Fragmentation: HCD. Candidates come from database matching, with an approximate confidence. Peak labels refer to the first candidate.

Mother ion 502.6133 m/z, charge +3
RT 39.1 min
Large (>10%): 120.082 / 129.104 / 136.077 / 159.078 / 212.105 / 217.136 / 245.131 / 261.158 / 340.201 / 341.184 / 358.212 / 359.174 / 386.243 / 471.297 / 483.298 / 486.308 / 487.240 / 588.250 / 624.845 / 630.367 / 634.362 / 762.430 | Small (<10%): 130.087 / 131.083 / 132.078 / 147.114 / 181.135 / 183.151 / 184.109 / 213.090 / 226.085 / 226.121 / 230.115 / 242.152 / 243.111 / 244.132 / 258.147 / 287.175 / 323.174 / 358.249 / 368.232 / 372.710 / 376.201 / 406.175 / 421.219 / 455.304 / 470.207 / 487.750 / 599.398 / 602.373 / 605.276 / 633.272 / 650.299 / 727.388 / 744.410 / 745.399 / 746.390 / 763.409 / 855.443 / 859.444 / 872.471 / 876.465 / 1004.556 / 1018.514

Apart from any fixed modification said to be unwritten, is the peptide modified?
Modifications to report: none.

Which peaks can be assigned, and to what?
147.114: y(1) +K, 261.158: y(2) +N, 131.083: y(2) 2+, 358.212: y(3) +P, 471.297: y(4) +L, 634.362: y(5) +Y, 876.465: y(7) +NQ, 287.175: b(3) +KSA, 386.243: b(4) +V, 483.298: b(5) +P, 242.152: b(5) 2+, 630.367: b(6) +F, 744.410: b(7) +N, 372.710: b(7) 2+, 872.471: b(8) +Q, 129.104: y(1)-H2O, 130.087: y(1)-NH3, 244.132: y(2)-NH3, 340.201: y(3)-H2O, 341.184: y(3)-NH3, 745.399: y(6)-NH3, 859.444: y(7)-NH3, 368.232: b(4)-H2O, 727.388: b(7)-NH3, 855.443: b(8)-NH3, 1018.514: b(9)-NH3, 358.249: a(4), 455.304: a(5), 602.373: a(6), 159.078: internal SA, 184.109: internal PN-CO, 212.105: internal PN, 217.136: internal PF-CO, 243.111: internal NQ, 245.131: internal PF, 258.147: internal SAV, 359.174: internal PFN, 406.175: internal NQY, 650.299: internal PFNQY, 120.082: F immonium, 136.077: Y immonium

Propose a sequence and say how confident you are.
1) KSAVPFNQYLPNK - 0.99